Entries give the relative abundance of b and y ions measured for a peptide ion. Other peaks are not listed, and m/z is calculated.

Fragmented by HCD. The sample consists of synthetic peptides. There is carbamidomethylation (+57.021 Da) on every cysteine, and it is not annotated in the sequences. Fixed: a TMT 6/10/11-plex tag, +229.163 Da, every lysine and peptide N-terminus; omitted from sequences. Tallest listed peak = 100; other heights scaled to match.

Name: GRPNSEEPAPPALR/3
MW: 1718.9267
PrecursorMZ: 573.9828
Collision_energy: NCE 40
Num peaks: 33
175.119 72 y1
222.150 7 b2^2
228.650 3 y4^2
277.176 30 y5^2
288.203 5 y2
327.698 4 b4^2
359.240 4 y3
361.221 2 y7^2
371.214 5 b5^2
435.735 30 b6^2
443.293 5 b2
456.293 32 y4
500.256 73 b7^2
548.783 44 b8^2
553.346 61 y5
584.301 100 b9^2
624.383 16 y6
632.828 15 b10^2
681.354 5 b11^2
716.873 10 b12^2
717.378 9 y13^2
721.436 88 y7
773.415 6 b13^2
850.478 12 y8
870.463 6 b6
979.521 5 y9
999.506 14 b7
1066.553 4 y10
1096.558 2 b8
1167.596 15 b9
1180.596 2 y11
1277.648 9 y12
1361.701 1 b11

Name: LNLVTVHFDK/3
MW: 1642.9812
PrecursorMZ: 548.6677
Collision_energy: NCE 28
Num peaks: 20
343.254 2 b1
376.276 46 y1
388.219 95 y4^2
437.753 13 y5^2
457.297 4 b2
488.277 12 y6^2
491.303 48 y2
503.816 72 b7^2
537.811 2 y7^2
570.381 19 b3
577.350 18 b8^2
634.864 9 b9^2
638.371 100 y3
651.374 2 y9^2
669.450 18 b4
770.497 32 b5
775.430 31 y4
869.566 52 b6
874.498 3 y5
975.546 4 y6

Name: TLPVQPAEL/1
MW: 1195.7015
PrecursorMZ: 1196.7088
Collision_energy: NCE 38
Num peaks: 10
261.145 1 y2
331.218 88 b1
332.182 1 y3
429.234 12 y4
444.302 100 b2
541.355 16 b3
640.423 36 b4
768.482 24 b5
936.572 2 b7
1065.614 2 b8

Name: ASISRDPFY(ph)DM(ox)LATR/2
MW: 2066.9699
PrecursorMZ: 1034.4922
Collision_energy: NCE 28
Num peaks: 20
175.119 12 y1
276.167 6 y2
301.207 3 b1
347.204 6 y3
388.239 3 b2
460.288 4 y4
501.323 6 b3
588.355 2 b4
607.323 38 y5
722.350 4 y6
744.457 11 b5
859.484 100 b6
884.392 9 y14^2
896.913 2 b13^2
947.436 1 b14^2
965.380 2 y7
1209.501 49 y9
1324.528 4 y10
1461.661 24 b10
1608.697 2 b11

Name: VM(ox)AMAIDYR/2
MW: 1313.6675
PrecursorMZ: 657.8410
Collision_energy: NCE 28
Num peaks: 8
175.119 5 y1
329.239 6 b1
338.182 100 y2
678.352 2 b4
749.389 2 b5
862.473 2 b6
977.500 24 b7
986.443 1 y8

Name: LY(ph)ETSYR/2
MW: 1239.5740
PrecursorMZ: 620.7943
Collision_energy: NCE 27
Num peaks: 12
175.119 100 y1
338.182 32 y2
343.254 19 b1
425.214 19 y3
526.262 40 y4
586.284 10 b2
655.305 3 y5
715.327 33 b3
816.374 14 b4
898.334 11 y6
903.406 16 b5
1066.470 18 b6

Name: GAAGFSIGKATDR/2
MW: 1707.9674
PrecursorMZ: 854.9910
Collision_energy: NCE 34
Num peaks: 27
175.119 100 y1
287.192 31 b1
290.146 6 y2
358.229 46 b2
391.194 7 y3
429.266 29 b3
462.231 9 y4
486.287 30 b4
624.379 14 b9^2
633.356 21 b5
659.898 8 b10^2
676.380 3 y11^2
710.422 6 b11^2
720.388 36 b6
767.935 56 b12^2
819.489 7 y5
833.472 23 b7
876.510 16 y6
890.493 10 b8
989.594 9 y7
1076.626 15 y8
1223.695 7 y9
1247.751 8 b9
1280.716 22 y10
1351.753 15 y11
1422.790 10 y12
1534.863 52 b12

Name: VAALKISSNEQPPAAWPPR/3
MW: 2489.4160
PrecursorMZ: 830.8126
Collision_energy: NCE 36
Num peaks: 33
175.119 39 y1
272.172 11 y2
329.239 33 b1
369.224 50 y3
400.276 17 b2
446.245 17 y8^2
471.331 44 b5^2
527.873 28 b6^2
571.389 22 b7^2
584.397 11 b4
614.905 6 b8^2
626.341 11 y5
671.927 22 b9^2
697.378 6 y6
736.448 44 b10^2
794.431 33 y7
800.477 100 b11^2
849.004 6 b12^2
891.484 89 y8
933.048 17 b14^2
954.020 6 y15^2
968.567 17 b15^2
1010.562 17 y16^2
1019.542 28 y9
1046.081 11 y17^2
1081.600 33 y18^2
1148.585 17 y10
1158.659 17 b18^2
1262.628 11 y11
1349.660 17 y12
1436.692 33 y13
1549.776 17 y14
1599.947 11 b11